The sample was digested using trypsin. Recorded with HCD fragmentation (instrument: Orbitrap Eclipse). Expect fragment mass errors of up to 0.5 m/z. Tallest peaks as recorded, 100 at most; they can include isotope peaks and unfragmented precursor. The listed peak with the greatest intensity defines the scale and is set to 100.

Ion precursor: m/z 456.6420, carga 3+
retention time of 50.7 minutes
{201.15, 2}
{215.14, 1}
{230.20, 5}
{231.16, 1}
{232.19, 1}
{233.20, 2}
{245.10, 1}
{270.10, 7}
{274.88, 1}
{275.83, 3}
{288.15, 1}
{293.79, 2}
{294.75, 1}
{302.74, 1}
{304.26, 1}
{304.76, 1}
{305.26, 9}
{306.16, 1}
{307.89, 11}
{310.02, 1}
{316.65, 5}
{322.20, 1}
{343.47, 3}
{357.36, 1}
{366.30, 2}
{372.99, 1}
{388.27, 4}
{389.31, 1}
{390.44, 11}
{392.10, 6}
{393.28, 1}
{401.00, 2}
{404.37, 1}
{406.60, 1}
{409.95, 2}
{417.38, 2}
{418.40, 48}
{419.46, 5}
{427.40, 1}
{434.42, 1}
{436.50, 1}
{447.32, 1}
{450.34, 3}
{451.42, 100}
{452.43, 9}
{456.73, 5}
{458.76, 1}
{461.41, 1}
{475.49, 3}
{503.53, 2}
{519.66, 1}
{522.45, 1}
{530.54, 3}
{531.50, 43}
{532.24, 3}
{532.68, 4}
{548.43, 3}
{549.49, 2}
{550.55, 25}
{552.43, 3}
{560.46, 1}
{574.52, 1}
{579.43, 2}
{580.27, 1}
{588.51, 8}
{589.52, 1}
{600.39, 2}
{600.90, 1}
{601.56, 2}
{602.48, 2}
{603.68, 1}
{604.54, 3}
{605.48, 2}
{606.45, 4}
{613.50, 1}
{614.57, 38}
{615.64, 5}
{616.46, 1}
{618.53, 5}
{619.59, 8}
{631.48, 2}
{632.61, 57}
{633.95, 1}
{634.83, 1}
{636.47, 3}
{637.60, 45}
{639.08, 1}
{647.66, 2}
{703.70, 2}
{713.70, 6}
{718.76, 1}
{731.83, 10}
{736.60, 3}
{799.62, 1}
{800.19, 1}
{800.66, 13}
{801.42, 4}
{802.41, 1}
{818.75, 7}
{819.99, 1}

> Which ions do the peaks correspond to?
y1 +K(+304.21) (451.42), y2 +V (550.55), y2²⁺ (275.83), y3 +S (637.60), y4 +V (736.60), b1 +(+304.21)-I (418.40), b2 +I (531.50), b3 +T (632.61), b4 +V (731.83), b5 +S (818.75), b5²⁺ (409.95), y3-H2O (619.59), b3-H2O (614.57), b5-H2O (800.66), a1 (390.44), a3 (604.54), y1 iso1 (452.43), b3-H2O iso1 (615.64)

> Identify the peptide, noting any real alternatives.
(+304.21)-IITVSVK(+304.21) - 99%

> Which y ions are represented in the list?
y1, y2, y3 and y4.